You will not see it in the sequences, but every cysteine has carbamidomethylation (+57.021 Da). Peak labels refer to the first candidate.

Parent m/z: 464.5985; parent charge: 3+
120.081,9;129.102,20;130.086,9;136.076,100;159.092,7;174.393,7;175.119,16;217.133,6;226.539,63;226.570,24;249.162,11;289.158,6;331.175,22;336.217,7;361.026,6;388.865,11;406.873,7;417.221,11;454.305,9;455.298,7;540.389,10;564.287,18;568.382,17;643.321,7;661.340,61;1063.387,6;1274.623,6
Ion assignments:
175.119: y1
289.158: y2
417.221: y3
564.287: y4
661.340: y5
331.175: y5++
455.298: b5
568.382: b6
120.081: b3-H2O++
540.389: a6
136.076: imm(Y)
Rank 1: AKGVVLYPFQNR
Certainty: almost certain
Not ruled out: -
Mass error: +1.1 ppm
Share of listed intensity explained: 57%
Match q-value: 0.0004
Observed mass: 1390.774 Da
Order not shown by the fragments: A1-V5

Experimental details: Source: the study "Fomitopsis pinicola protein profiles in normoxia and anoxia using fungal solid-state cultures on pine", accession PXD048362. The sample was taken from Fomitopsis pinicola. Proteolysis was carried out with trypsin. The measurements were made on Orbitrap Exploris 480.